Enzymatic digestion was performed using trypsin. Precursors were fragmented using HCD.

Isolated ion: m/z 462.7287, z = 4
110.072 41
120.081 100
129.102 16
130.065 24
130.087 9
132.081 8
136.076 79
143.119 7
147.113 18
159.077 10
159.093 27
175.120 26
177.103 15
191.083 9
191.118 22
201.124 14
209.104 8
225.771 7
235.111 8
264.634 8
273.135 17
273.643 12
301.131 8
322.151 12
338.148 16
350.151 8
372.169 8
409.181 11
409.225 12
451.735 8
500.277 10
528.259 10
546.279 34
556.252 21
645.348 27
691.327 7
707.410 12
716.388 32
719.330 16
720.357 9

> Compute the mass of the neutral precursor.
The value is 1846.886 Da, the product of (m/z − 1.00728) and 4.

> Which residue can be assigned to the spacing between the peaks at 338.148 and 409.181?
The peaks are 71.033 apart, matching alanine (A) with residue mass 71.037.

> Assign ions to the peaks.
175.120 is y1; 409.225 is y3; 546.279 is y4; 273.643 is y4^2; 645.348 is y5; 716.388 is y6; 451.735 is y7^2; 338.148 is b3; 409.181 is b4; 556.252 is b5; 720.357 is b12^2; 528.259 is y4-H2O; 264.634 is y4-H2O^2; 209.104 is HA internal; 273.135 is NW-CO internal; 301.131 is NW internal; 372.169 is NWA internal; 110.072 is H immonium; 120.081 is F immonium; 136.076 is Y immonium; 159.093 is W immonium

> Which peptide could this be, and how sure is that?
AEHAFYLNWAVHSFR (0.99)

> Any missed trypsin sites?
Zero.

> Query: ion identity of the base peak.
The peak at m/z 120.081 belongs to F immonium, i.e. the immonium ion of phenylalanine.

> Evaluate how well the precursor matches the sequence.
Against the calculated m/z of 462.7299, the error is -2.5 ppm.